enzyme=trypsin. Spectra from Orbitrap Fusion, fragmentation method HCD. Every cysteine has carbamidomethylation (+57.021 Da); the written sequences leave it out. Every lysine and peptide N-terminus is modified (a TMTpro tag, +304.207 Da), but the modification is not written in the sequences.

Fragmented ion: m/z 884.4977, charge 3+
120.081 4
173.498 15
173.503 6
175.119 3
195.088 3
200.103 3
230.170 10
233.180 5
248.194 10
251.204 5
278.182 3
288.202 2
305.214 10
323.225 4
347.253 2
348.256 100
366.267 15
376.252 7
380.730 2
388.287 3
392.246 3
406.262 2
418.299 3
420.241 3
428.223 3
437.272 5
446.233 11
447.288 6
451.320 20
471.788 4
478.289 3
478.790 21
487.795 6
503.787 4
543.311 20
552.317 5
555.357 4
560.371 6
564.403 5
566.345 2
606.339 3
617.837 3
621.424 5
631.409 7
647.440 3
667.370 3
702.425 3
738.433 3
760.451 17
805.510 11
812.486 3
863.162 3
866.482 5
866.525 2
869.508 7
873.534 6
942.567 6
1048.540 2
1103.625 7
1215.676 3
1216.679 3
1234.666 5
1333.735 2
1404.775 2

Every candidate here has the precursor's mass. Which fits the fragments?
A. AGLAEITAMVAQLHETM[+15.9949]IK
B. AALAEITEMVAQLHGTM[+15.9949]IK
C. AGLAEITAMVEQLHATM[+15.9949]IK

Pick B, AALAEITEMVAQLHGTM[+15.9949]IK. Tally of matched b and y ions: 4 for A, 15 for B and 4 for C.

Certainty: 0.99
Peak labels: 451.320 y1, 564.403 y2, 812.486 y4, 869.508 y5, 503.787 y6(2+), 376.252 b1, 447.288 b2, 560.371 b3, 631.409 b4, 760.451 b5, 873.534 b6, 1103.625 b8, 1234.666 b9, 1333.735 b10, 1404.775 b11, 647.440 y3-64, 805.510 y5-64, 942.567 y6-64, 471.788 y6-64(2+), 348.256 a1, 863.162 parent-64(3+), 195.088 internal-HG, 200.103 internal-AQ, 305.214 tag ion